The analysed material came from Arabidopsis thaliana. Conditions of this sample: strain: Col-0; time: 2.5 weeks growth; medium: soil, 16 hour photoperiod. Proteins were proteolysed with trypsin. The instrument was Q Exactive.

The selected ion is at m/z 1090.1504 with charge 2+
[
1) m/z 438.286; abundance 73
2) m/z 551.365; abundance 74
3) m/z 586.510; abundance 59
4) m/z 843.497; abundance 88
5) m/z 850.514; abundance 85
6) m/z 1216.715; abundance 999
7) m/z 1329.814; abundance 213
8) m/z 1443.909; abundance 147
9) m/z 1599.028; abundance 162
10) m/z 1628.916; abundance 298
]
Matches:
  PVQILDALLPLYLNSQILR | low
Observed mass: 2178.286 Da
Identified fragments:
551.365: b5
843.497: y7
850.514: b8
1216.715: y10
1329.814: y11
1628.916: y14